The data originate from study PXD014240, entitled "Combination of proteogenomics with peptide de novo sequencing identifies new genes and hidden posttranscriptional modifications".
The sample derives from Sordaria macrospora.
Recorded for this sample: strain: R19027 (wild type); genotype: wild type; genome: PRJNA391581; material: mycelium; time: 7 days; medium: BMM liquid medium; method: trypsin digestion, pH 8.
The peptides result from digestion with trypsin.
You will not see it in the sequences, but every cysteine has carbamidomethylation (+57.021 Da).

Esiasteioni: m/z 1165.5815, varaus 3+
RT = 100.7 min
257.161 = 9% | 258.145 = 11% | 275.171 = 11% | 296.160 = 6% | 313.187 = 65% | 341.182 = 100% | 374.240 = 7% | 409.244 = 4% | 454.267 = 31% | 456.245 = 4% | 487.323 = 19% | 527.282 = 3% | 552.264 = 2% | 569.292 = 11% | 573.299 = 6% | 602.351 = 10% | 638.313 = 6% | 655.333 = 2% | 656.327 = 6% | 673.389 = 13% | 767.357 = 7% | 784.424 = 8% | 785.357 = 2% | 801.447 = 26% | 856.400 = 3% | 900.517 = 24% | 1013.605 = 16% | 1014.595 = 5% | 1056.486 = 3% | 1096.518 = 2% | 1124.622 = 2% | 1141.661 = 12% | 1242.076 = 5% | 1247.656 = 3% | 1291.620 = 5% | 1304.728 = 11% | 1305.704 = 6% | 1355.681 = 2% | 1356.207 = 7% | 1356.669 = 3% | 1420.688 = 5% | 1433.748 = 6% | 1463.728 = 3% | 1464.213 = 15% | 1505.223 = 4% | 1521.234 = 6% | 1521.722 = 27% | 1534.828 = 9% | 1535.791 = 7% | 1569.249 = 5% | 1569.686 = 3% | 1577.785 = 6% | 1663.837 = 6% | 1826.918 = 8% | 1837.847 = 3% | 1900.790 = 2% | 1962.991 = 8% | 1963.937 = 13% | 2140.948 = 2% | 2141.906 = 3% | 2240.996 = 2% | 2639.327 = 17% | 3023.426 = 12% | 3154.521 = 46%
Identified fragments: 257.161 = y2-18; 258.145 = y2-17; 275.171 = y2; 313.187 = a3; 341.182 = b3; 374.240 = y3; 454.267 = b4; 456.245 = NILD internal; 487.323 = y4; 552.264 = b5-17; 569.292 = b5; 602.351 = y5; 638.313 = b6-18; 656.327 = b6; 673.389 = y6; 767.357 = b7-18; 784.424 = y7-17; 785.357 = b7; 801.447 = y7; 856.400 = b8; 900.517 = y8; 1013.605 = y9; 1124.622 = y10-17; 1141.661 = y10; 1304.728 = y11; 1355.681 = y23(2+); 1433.748 = y12; 1463.728 = y25(2+); 1521.234 = y26(2+); 1534.828 = y13; 1569.249 = y27-17(2+); 1577.785 = y27(2+); 1663.837 = y14; 1826.918 = y15; 2639.327 = y22; 3023.426 = y26-18; 3154.521 = y27
Hits:
- (ac)-ANILDSEAGTELFKHYETEYQLVQADLVQK (confidence 0.99)
Mods: acetylation on the N-terminus
Molecular formula: C156H240N38O53
Theoretical neutral mass: 3493.7253 Da
Matched intensity: 78%
Bonds covered: 20 of 29
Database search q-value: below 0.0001
Neutral mass: 3493.723 Da